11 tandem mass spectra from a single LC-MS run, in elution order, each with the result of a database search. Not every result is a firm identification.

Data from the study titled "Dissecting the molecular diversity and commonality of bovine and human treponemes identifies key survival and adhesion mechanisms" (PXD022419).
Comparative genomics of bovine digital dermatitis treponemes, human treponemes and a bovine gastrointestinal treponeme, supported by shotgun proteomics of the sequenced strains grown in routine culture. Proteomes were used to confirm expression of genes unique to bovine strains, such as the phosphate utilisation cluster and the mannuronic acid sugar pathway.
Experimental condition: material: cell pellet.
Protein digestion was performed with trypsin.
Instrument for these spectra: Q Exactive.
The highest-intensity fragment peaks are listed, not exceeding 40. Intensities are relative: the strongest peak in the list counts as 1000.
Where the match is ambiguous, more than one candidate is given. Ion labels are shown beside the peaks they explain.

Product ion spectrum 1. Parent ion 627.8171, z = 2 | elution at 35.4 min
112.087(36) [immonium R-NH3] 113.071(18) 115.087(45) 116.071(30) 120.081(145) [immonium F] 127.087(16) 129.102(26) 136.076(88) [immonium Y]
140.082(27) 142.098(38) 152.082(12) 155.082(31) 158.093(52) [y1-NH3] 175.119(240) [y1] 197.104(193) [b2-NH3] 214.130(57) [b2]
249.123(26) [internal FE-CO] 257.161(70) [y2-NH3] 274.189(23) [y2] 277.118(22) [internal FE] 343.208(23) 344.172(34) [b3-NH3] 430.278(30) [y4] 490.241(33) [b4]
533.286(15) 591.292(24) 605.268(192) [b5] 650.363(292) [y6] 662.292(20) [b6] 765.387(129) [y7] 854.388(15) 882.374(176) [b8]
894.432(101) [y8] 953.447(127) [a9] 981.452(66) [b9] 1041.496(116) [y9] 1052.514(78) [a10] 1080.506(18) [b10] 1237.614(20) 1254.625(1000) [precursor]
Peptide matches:
1. GRFEDGYGVVR - 99%
Molecular formula: C55H83N17O17
Monoisotopic mass: 1253.6153 Da
Precursor error: +3.5 ppm
Matched intensity: 91%
Bonds covered: 9 of 10

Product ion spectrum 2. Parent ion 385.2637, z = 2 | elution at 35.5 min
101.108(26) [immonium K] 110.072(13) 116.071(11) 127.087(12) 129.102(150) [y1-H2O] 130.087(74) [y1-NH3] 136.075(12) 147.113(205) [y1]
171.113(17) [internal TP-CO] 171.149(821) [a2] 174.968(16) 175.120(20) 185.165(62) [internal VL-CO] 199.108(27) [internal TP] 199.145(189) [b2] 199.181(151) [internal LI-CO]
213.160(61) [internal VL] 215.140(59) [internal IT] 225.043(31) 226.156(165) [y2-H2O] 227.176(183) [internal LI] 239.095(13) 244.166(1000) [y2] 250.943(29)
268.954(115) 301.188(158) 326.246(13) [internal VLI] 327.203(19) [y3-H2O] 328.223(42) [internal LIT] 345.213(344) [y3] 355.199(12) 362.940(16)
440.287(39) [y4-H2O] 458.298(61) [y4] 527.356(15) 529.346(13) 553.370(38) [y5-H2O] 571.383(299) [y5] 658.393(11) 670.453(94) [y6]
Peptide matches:
1. VVLITPK - 99%
Molecular formula: C37H68N8O9
Monoisotopic mass: 768.5109 Da
Precursor error: +2.5 ppm
Matched intensity: 89%
Bonds covered: 6 of 6

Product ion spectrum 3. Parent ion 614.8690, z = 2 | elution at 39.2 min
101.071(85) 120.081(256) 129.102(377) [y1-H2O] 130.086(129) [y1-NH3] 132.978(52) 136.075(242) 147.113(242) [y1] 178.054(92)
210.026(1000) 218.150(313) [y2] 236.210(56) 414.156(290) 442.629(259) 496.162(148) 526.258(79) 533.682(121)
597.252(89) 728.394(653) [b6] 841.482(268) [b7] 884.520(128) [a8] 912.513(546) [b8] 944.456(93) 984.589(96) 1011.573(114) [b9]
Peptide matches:
1. RTEEVLLAVAK - 99%
Molecular formula: C54H97N15O17
Monoisotopic mass: 1227.7187 Da
Precursor error: +3.9 ppm
Matched intensity: 48%
Bonds covered: 5 of 10

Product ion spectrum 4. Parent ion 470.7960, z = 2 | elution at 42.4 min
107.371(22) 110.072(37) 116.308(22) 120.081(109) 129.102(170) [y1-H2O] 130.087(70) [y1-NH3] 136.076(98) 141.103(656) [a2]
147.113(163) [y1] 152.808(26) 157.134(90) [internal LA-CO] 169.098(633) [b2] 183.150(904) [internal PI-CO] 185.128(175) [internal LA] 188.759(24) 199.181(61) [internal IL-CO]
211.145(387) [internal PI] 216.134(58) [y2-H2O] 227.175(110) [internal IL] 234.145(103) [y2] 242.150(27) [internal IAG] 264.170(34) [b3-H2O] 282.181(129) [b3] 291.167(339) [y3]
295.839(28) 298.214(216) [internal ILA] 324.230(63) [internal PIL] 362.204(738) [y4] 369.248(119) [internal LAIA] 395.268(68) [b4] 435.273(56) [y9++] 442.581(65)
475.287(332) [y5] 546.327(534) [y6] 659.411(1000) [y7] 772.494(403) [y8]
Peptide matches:
1. APILAIAGSK - 99%
Molecular formula: C43H77N11O12
Monoisotopic mass: 939.5753 Da
Precursor error: +2.3 ppm
Matched intensity: 95%
Bonds covered: 9 of 9

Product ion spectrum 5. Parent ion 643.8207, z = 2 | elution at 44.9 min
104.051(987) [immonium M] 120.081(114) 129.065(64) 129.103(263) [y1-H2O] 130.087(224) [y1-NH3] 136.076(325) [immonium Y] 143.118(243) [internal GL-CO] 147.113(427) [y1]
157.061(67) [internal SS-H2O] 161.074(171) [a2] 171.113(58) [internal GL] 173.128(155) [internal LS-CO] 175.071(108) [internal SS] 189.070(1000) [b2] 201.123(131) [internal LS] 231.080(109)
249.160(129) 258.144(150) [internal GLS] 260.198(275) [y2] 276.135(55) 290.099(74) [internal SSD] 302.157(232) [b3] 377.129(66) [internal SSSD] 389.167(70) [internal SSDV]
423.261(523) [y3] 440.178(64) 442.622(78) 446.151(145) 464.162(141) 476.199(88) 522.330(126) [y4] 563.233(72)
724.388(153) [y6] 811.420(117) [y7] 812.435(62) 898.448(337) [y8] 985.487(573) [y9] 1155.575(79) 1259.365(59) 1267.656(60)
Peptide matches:
1. MGLSSSSDVYLK - 99%
Molecular formula: C55H91N13O20S
Monoisotopic mass: 1285.6224 Da
Precursor error: +3.5 ppm
Matched intensity: 84%
Bonds covered: 9 of 11

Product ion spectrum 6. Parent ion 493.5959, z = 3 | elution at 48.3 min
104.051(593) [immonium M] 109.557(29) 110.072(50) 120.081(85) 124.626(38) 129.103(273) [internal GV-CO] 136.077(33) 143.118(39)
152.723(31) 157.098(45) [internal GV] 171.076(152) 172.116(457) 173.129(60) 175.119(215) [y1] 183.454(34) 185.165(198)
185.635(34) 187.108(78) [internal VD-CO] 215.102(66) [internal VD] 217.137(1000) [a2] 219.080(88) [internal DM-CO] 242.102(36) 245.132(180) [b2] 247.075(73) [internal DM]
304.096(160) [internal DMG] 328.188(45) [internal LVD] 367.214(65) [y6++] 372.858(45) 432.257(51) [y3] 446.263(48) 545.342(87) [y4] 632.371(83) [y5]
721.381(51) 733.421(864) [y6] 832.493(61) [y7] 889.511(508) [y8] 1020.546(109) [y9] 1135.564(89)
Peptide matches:
1. MLVDMGVTSLKER - 99%
Molecular formula: C62H111N17O20S2
Monoisotopic mass: 1477.7633 Da
Precursor error: +1.8 ppm
Matched intensity: 75%
Bonds covered: 9 of 12

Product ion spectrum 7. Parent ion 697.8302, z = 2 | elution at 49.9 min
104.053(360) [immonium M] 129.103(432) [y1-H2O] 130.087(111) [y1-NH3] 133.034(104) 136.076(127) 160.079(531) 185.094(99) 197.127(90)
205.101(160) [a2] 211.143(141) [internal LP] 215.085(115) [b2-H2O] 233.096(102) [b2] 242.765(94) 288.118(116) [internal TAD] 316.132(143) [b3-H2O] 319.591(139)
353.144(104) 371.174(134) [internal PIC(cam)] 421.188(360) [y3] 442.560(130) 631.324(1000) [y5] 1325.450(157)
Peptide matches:
1. MTTADMLPIC(cam)NK - 90%
Molecular formula: C57H99N15O19S3
Monoisotopic mass: 1393.6404 Da
Precursor error: +3.9 ppm
Matched intensity: 67%
Bonds covered: 3 of 11

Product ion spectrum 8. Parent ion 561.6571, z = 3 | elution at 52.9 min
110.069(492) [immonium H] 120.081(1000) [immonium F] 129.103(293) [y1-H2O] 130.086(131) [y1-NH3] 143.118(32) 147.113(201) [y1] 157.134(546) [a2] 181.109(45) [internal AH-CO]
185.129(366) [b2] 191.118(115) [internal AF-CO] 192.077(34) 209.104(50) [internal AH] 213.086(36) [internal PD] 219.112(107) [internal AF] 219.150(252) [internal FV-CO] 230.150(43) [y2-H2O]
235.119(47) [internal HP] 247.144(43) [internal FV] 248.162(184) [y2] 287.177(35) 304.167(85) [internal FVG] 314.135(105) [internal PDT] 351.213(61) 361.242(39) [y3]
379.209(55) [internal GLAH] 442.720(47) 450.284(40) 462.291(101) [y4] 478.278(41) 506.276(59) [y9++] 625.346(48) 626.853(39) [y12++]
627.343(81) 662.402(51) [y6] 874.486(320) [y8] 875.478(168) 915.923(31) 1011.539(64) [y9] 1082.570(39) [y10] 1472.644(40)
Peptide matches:
1. IAFVGLAHPDTVTLTK - 99%
Molecular formula: C78H127N19O22
Monoisotopic mass: 1681.9403 Da
Precursor error: +5.4 ppm
Matched intensity: 88%
Bonds covered: 10 of 15

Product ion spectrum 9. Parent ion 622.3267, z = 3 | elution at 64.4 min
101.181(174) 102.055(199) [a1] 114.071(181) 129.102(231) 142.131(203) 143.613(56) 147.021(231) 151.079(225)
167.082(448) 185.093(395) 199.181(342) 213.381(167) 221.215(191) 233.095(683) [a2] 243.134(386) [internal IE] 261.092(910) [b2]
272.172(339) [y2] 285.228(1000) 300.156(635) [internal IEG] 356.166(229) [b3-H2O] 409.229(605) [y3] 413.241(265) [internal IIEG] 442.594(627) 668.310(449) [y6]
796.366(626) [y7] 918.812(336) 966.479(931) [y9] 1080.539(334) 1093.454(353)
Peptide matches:
1. EMIIEGILGIQSGDHPR - 90%
Molecular formula: C80H133N23O26S
Monoisotopic mass: 1863.9513 Da
Precursor error: +3.7 ppm
Matched intensity: 53%
Bonds covered: 6 of 16

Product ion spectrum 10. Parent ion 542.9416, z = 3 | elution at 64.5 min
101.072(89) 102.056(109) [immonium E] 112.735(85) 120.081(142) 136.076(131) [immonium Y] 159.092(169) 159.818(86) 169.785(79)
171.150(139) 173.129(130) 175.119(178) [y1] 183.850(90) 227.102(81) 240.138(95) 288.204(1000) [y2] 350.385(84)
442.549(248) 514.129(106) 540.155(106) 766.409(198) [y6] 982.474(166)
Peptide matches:
1. TGM(ox)VDEIVSLYDIR - 60%

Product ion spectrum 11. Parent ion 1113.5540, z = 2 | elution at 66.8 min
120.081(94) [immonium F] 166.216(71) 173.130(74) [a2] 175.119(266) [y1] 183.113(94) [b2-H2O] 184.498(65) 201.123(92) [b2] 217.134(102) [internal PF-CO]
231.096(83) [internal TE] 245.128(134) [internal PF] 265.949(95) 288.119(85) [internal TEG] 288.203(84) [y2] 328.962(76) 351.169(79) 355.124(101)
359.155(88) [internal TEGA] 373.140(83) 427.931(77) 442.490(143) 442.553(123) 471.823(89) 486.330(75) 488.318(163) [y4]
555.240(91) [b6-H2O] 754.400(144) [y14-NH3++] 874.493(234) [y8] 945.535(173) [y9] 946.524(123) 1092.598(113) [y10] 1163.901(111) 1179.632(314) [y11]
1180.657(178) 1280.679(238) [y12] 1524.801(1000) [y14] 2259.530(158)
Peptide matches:
1. VTEGADEPFTSFAGSEITVIR - 99%
Molecular formula: C98H152N24O35
Monoisotopic mass: 2225.0852 Da
Precursor error: +3.7 ppm
Matched intensity: 69%
Bonds covered: 10 of 20